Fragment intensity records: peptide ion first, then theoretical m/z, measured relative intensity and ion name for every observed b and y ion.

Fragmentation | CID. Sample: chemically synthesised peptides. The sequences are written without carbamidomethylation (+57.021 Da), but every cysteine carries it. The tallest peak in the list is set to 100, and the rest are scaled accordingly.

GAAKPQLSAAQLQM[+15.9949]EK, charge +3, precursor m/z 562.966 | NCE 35
200.103 → 5.0 b3
276.155 → 6.0 y2
277.158 → 2.0 b6++
328.198 → 10.0 b4
332.670 → 6.0 y5++
333.700 → 4.0 b7++
377.216 → 11.0 b8++
396.700 → 11.0 y6++
412.735 → 22.0 b9++
423.191 → 35.0 y3
425.251 → 4.0 b5
432.218 → 14.0 y7++
448.253 → 61.0 b10++
467.737 → 13.0 y8++
511.253 → 10.0 y9++
512.283 → 41.0 b11++
551.249 → 100.0 y4
553.309 → 15.0 b6
568.825 → 11.0 b12++
632.854 → 41.0 b13++
664.333 → 58.0 y5
666.393 → 19.0 b7
680.350 → 3.0 y12++
706.372 → 18.0 b14++
744.398 → 3.0 y13++
753.425 → 13.0 b8
770.893 → 36.0 b15++
779.917 → 11.0 y14++
792.392 → 45.0 y6
824.462 → 23.0 b9
863.429 → 22.0 y7
895.500 → 13.0 b10
934.466 → 7.0 y8
1021.498 → 2.0 y9
1023.558 → 5.0 b11
1136.642 → 3.0 b12

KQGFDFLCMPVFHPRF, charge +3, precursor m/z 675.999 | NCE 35
257.161 → 2.0 b2
278.653 → 4.0 y4++
322.187 → 1.0 y2
352.187 → 5.0 y5++
401.722 → 2.0 y6++
418.719 → 2.0 b7++
419.240 → 37.0 y3
450.248 → 52.0 y7++
461.251 → 2.0 b4
498.734 → 8.0 b8++
515.768 → 13.0 y8++
556.299 → 28.0 y4
564.254 → 4.0 b9++
576.278 → 7.0 b5
595.784 → 7.0 y9++
612.781 → 3.0 b10++
652.326 → 6.0 y10++
662.315 → 3.0 b11++
703.367 → 37.0 y5
723.346 → 8.0 b6
725.860 → 17.0 y11++
735.849 → 1.0 b12++
783.373 → 5.0 y12++
802.436 → 11.0 y6
804.379 → 31.0 b13++
836.430 → 14.0 b7
852.905 → 1.0 b14++
856.907 → 2.0 y13++
885.418 → 32.0 y14++
899.489 → 100.0 y7
930.955 → 4.0 b15++
949.447 → 40.0 y15++
996.461 → 22.0 b8
1030.529 → 11.0 y8
1127.501 → 23.0 b9
1190.560 → 4.0 y9
1323.622 → 2.0 b11
1470.691 → 2.0 b12

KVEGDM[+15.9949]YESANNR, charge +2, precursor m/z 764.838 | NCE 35
357.213 → 27.3 b3
403.205 → 18.2 y3
474.242 → 27.3 y4
529.262 → 63.6 b5
561.274 → 100.0 y5
651.257 → 9.1 y11++
690.317 → 54.5 y6
700.791 → 45.5 y12++
853.380 → 45.5 y7
968.403 → 36.4 b8
1000.415 → 100.0 y8
1115.442 → 9.1 y9
1172.464 → 90.9 y10
1301.506 → 72.7 y11
1400.575 → 27.3 y12

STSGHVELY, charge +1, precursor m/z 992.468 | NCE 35
470.199 → 10.0 b5
523.276 → 2.0 y4
569.268 → 30.0 b6
660.335 → 3.0 y5
698.310 → 45.0 b7
717.357 → 3.0 y6
804.389 → 6.0 y7
811.394 → 100.0 b8

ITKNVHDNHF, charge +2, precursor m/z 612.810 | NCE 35
215.139 → 1.4 b2
278.676 → 2.7 b5++
303.145 → 9.5 y2
343.234 → 1.4 b3
417.188 → 25.7 y3
457.277 → 8.1 b4
461.741 → 1.4 b8++
505.744 → 62.2 y8++
530.270 → 100.0 b9++
532.215 → 17.6 y4
556.345 → 66.2 b5
669.274 → 68.9 y5
693.404 → 6.8 b6
768.342 → 18.9 y6
808.431 → 33.8 b7
882.385 → 21.6 y7
922.474 → 12.2 b8
1010.480 → 1.4 y8

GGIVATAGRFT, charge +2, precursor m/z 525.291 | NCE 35
228.134 → 12.1 b3
267.134 → 6.9 y2
327.203 → 22.4 b4
392.227 → 6.9 b9++
398.240 → 19.0 b5
423.235 → 5.2 y3
465.761 → 31.0 b10++
468.269 → 3.4 y9++
480.257 → 53.5 y4
499.287 → 10.3 b6
551.294 → 41.4 y5
570.325 → 17.2 b7
627.346 → 1.7 b8
652.341 → 72.4 y6
723.378 → 100.0 y7
783.447 → 15.5 b9
822.447 → 5.2 y8
930.516 → 8.6 b10

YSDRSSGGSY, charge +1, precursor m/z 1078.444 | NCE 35
522.231 → 13.0 b4
557.220 → 2.0 y6
609.263 → 4.0 b5
696.295 → 16.0 b6
713.321 → 100.0 y7
753.316 → 3.0 b7
810.338 → 6.0 b8
828.348 → 14.0 y8
897.370 → 21.0 b9
915.380 → 90.0 y9

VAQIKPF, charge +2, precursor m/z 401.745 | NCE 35
166.086 → 16.0 y1
171.113 → 38.0 b2
252.663 → 8.0 y4++
263.139 → 16.0 y2
270.679 → 3.0 b5++
299.171 → 31.0 b3
316.692 → 100.0 y5++
319.205 → 8.0 b6++
352.211 → 20.0 y6++
391.234 → 21.0 y3
412.255 → 10.0 b4
504.318 → 63.0 y4
540.350 → 4.0 b5
632.377 → 85.0 y5
637.403 → 10.0 b6
703.414 → 15.0 y6

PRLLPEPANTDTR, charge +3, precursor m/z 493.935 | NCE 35
175.119 → 2.0 y1
240.668 → 1.0 b4++
276.167 → 34.0 y2
289.195 → 8.0 b5++
303.646 → 4.0 y5++
339.164 → 1.0 y6++
353.716 → 57.0 b6++
367.245 → 2.0 b3
387.691 → 100.0 y7++
391.194 → 8.0 y3
402.242 → 28.0 b7++
437.761 → 46.0 b8++
452.212 → 2.0 y8++
480.329 → 23.0 b4
500.738 → 2.0 y9++
545.306 → 9.0 b10++
602.820 → 19.0 b11++
606.284 → 39.0 y5
653.344 → 3.0 b12++
677.321 → 12.0 y6
691.873 → 3.0 y12++
706.425 → 88.0 b6
774.374 → 28.0 y7
874.515 → 4.0 b8